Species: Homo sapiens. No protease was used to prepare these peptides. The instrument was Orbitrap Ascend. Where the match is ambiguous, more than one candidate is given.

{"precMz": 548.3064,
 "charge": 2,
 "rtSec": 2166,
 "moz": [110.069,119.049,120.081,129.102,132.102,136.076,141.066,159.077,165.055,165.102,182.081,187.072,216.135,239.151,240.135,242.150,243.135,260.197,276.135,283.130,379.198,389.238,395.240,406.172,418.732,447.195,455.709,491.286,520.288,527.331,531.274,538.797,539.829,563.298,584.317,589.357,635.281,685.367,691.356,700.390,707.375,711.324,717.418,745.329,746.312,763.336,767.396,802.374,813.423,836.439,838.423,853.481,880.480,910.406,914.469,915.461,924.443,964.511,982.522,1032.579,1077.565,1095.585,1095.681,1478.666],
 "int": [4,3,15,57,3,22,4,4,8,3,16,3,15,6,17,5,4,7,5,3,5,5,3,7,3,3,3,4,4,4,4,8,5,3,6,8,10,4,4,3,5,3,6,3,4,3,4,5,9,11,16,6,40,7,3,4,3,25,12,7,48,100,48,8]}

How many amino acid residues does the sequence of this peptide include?
9 amino acid residues.

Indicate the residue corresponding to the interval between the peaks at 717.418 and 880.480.
The interval measures 163.062 and matches tyrosine (Y), residue mass 163.063.

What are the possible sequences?
SKYQTVEKL - 99%

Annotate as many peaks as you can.
132.102 y1, 136.076 Y immonium, 216.135 b2, 260.197 y2, 379.198 b3, 389.238 y3, 589.357 y5, 700.390 y6-NH3, 707.375 b6, 717.418 y6, 880.480 y7, 964.511 b8
Probable co-eluting peptide: RQEGLTQTY [z=2] - 182.081 y1, 283.130 y2, 584.317 b5, 685.367 b6, 813.423 b7, 914.469 b8